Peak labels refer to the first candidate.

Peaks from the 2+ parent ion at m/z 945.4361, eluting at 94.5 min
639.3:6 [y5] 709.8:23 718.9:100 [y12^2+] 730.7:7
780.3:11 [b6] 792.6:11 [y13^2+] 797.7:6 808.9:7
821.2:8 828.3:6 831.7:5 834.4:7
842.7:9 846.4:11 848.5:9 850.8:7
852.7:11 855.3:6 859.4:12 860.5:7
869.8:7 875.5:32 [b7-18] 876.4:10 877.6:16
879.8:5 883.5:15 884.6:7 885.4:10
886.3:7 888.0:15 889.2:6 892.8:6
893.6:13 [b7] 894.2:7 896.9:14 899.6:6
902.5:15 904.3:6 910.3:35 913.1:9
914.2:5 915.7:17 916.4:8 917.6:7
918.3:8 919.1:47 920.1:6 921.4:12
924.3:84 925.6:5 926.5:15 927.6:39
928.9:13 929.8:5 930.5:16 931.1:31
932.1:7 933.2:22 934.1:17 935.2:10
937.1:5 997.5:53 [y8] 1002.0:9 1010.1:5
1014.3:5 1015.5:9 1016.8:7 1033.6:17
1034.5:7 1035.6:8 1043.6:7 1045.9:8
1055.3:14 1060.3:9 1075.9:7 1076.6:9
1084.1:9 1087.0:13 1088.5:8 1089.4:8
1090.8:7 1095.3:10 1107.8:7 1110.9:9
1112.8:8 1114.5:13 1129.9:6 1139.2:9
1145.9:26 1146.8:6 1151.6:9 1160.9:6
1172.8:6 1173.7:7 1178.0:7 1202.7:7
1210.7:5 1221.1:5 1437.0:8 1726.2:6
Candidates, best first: {"C(+39.99)YFPQTITQEYESIK": "40%", "something unlisted": "60%"}
Measured neutral mass: 1888.858 Da

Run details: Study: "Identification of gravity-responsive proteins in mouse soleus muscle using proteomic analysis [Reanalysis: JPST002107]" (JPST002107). The sample was taken from Mus musculus. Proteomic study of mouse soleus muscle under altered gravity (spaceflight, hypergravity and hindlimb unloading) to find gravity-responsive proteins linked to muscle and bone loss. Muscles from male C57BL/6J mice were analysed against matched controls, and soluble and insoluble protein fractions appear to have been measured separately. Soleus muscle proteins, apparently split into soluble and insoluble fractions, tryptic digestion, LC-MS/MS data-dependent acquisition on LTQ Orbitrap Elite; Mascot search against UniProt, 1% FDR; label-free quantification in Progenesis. Sample details: strain: C57BL/6J; material: soleus muscle; treatment: hindlimb unloading. Peptides were generated by digestion with trypsin. Note that the instrument was LTQ Orbitrap Elite. Fragments were measured at unit resolution, so match them within 0.5 m/z.